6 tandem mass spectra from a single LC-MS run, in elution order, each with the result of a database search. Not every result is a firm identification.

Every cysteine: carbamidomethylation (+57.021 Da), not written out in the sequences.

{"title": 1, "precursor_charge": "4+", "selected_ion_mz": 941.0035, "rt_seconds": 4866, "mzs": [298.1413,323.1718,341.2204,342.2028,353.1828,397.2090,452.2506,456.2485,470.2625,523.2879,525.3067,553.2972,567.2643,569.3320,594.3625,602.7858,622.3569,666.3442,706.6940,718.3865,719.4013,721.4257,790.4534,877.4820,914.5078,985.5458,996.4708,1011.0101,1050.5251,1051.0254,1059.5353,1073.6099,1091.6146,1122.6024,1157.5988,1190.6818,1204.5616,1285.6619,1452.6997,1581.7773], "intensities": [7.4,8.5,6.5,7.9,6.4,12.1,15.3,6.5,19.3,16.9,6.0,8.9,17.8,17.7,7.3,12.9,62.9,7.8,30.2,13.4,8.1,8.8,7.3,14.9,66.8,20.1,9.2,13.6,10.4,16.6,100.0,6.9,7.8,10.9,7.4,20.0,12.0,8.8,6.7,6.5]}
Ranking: unknown
Observed mass: 3759.985 Da

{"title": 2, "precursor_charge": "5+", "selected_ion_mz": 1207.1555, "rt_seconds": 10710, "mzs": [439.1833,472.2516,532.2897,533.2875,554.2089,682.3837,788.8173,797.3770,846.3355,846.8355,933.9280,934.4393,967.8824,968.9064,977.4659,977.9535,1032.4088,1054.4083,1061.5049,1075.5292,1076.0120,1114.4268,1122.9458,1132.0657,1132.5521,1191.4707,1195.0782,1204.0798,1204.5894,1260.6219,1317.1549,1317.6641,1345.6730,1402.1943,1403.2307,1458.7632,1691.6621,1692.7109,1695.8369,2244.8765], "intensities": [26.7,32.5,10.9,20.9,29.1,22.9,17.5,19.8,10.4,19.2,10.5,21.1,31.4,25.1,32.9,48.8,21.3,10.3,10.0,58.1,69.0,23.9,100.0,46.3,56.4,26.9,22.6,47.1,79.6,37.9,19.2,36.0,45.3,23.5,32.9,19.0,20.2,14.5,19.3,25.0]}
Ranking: no reliable match
Observed mass: 6030.741 Da

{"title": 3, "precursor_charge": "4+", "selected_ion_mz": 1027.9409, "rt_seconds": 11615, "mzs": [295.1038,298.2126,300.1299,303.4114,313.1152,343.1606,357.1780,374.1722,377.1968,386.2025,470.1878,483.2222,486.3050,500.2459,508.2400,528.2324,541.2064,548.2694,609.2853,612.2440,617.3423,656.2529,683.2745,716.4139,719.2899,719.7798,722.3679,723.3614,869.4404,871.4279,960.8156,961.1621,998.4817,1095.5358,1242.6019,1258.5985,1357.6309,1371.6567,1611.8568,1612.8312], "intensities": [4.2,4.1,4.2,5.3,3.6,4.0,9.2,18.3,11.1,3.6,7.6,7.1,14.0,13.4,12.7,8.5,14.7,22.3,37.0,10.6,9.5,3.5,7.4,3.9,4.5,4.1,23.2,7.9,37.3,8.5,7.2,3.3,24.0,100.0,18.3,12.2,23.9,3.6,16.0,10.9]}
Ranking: unassigned
Observed mass: 4107.734 Da

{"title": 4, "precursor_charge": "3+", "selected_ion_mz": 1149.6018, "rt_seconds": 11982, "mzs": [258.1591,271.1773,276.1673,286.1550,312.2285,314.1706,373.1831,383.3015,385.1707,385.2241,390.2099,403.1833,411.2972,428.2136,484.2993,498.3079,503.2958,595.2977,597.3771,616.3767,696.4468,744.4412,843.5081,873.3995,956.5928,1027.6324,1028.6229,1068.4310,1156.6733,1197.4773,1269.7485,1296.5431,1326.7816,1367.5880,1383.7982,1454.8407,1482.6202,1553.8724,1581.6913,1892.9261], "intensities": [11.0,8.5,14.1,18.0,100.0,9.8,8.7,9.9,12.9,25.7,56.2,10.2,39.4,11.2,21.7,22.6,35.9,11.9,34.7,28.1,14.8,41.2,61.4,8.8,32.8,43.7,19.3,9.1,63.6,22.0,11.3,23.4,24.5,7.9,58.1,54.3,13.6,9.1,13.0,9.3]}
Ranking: no confident match
Observed mass: 3445.784 Da
Some peaks fit a peptide that may have been co-isolated: VIVVWVGTNNHENTAEEVAGGIEAIVQLINTR, 3+, precursor 1149.29. Ions: y2 276.17, b3 312.23, y3 390.21, b4 411.30, y4 503.30, b5 597.38, y5 616.38, b6 696.45, y6 744.44, y7 843.51, y8 956.59, y9 1027.63, y10 1156.67, y11 1269.75, y12 1326.78, y13 1383.80, y14 1454.84

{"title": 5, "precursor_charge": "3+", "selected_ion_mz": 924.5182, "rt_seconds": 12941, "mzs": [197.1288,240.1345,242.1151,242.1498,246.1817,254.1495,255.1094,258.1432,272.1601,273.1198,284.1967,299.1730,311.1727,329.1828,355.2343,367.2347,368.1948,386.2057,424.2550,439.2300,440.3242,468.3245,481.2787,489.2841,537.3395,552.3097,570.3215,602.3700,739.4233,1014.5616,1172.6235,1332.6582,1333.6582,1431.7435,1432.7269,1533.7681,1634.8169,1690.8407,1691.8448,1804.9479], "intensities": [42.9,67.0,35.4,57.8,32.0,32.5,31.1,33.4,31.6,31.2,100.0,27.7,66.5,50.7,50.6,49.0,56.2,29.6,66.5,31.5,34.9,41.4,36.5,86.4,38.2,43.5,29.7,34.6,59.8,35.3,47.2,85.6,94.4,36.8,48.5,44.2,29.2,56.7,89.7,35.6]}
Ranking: unknown
Observed mass: 2770.533 Da
Some peaks fit a peptide that may have been co-isolated: GAIGSIALLGLLGTTVCSAFQHLGWVK, 3+, precursor 923.85. Ions: b3 242.15, y2 246.18, b4 299.17, b5 386.21, y4 489.28, b7 570.32, y5 602.37, y6 739.42, y10 1172.62, y11 1332.66, y15 1690.84

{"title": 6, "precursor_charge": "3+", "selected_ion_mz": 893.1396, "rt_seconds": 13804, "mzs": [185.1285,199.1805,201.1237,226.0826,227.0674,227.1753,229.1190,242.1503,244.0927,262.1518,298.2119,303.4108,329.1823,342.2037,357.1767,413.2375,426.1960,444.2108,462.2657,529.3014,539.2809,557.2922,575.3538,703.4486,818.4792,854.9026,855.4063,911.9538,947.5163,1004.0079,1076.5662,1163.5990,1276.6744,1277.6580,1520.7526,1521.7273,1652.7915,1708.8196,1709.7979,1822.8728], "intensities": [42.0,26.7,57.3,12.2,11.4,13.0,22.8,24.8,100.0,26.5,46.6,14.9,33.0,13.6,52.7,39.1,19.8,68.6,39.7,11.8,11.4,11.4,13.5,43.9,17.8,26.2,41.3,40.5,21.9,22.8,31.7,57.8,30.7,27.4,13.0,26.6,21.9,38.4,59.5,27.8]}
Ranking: no peptide assigned
Observed mass: 2676.397 Da
Some peaks fit a peptide that may have been co-isolated: SLQDIIAILGMDELSEEDKLTVSR, 3+, precursor 892.46. Ions: b2 201.12, y2 262.15, b3 329.18, b4 444.21, y4 462.27, b5 557.29, y5 575.35, y6 703.45, y8 947.52, y11 1276.67, y13 1520.75

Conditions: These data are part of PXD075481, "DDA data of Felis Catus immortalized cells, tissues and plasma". The sample material stems from Felis catus. Protease: trypsin. Spectra were acquired by HCD fragmentation; the instrument was Q Exactive HF.